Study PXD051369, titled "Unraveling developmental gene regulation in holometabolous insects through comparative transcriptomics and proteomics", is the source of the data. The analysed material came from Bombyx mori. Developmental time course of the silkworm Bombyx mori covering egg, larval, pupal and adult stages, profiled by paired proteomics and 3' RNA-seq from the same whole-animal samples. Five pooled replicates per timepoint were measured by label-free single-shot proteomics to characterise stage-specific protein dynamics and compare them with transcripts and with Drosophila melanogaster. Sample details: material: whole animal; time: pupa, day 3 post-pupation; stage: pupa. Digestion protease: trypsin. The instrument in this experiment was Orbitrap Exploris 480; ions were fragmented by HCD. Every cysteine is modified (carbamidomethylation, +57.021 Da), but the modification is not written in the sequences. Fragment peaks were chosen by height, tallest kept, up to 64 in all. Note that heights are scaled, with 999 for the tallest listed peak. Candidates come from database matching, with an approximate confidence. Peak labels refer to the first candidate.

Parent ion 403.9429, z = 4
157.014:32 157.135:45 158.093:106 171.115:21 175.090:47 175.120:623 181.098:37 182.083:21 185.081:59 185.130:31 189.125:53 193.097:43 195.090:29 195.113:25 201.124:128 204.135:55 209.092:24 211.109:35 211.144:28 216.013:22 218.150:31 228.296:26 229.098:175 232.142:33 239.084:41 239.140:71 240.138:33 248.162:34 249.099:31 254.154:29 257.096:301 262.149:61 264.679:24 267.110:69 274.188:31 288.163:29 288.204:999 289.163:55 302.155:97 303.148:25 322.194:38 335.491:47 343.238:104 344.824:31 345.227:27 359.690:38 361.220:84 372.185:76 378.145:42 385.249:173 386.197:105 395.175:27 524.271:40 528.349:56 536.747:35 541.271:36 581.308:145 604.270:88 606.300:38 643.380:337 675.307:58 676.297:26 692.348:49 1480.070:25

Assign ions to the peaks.
- 175.120: y(1) +R
- 262.149: y(2) +S
- 361.220: y(3) +V
- 581.308: y(5) +GY
- 359.690: y(6)(2+) +H
- 267.110: b(2) +HE
- 344.824: b(8)(3+)
- 676.297: b(11)(2+) +GYV
- 158.093: y(1)-NH3
- 536.747: y(9)-NH3(2+)
- 249.099: b(2)-H2O
- 378.145: b(3)-H2O

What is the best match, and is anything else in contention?
HEEKQDQHGYVSR (99%)